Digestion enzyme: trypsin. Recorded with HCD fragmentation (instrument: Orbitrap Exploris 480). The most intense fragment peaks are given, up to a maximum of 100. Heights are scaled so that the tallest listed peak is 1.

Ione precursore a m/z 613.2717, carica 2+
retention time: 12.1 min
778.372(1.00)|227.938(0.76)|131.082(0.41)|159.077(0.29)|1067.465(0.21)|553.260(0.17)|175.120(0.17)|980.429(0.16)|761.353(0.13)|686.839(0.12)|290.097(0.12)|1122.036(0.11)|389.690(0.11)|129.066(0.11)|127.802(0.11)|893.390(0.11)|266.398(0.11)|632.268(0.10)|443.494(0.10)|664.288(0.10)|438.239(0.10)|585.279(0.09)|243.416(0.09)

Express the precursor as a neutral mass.
Neutral mass: 1224.529 Da; formula: (m/z − 1.00728) × 2.

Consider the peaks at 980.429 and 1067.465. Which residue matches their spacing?
The gap is 87.036, which matches serine (S), residue mass 87.032.

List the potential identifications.
SASSDPQDQYK
Match confidence: 99%

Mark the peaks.
778.372 y6; 131.082 a2; 159.077 b2; 1067.465 y9; 553.260 y4; 980.429 y8; 761.353 y6-NH3; 290.097 internal SSD; 389.690 y6^2; 893.390 y7; 632.268 internal PQDQY; 664.288 y5-NH3; 438.239 y3

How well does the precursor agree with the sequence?
Calc. m/z 613.2702, error +2.4 ppm.